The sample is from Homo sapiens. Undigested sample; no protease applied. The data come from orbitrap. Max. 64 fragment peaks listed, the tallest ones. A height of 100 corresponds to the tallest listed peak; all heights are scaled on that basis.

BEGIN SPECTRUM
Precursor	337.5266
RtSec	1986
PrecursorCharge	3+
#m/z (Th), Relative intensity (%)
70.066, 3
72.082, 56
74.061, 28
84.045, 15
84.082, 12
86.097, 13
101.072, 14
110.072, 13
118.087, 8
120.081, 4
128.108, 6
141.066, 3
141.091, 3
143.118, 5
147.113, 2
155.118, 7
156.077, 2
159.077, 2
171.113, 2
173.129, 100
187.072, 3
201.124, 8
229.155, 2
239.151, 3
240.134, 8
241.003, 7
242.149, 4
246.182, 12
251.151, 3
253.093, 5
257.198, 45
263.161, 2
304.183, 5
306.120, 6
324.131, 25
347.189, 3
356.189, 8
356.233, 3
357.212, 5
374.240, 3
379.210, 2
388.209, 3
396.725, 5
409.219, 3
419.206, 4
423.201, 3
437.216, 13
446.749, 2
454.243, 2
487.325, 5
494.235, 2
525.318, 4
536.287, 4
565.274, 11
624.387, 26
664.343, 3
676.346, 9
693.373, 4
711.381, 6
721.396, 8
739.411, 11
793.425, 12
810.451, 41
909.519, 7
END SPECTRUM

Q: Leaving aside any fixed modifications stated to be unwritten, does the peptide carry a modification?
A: The answer is no.

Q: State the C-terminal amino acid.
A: The residue is valine (V).

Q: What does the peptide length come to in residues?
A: A total of 9 residues.

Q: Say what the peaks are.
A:
173.13 → a2
72.08 → imm. V
810.45 → y7
74.06 → a1
624.39 → y5
324.13 → int ADH
84.05 → imm. Q-NH3
101.07 → imm. Q
437.22 → int ADHI
86.10 → imm. L/I
110.07 → imm. H
84.08 → imm. K-NH3
793.43 → y7-NH3
246.18 → y2
739.41 → y6
118.09 → y1
721.40 → y6-H2O
201.12 → b2
909.52 → y8
143.12 → int VA-CO
253.09 → int DH
396.73 → y7-H2O²⁺
487.33 → y4
304.18 → y5-NH3²⁺
357.21 → y3-NH3
242.15 → int IQ
423.20 → int VADH
251.15 → int HI
374.24 → y3
187.07 → int AD
356.23 → y3-H2O
494.24 → int DHIQ
171.11 → int VA
159.08 → int AD-CO
229.16 → y2-NH3
379.21 → int HIQ
446.75 → y8-NH3²⁺

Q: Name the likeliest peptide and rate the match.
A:
1. TVADHIQKV (strong)

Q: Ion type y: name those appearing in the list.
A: y1, y2, y3, y4, y5, y6, y7 and y8.

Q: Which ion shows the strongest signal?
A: The peak at m/z 173.129 is a2: the first 2 residues (TV), charge 1+, minus CO.

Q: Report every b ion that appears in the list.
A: b2.

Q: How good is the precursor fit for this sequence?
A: The error is +2.3 ppm relative to the theoretical m/z of 337.5258.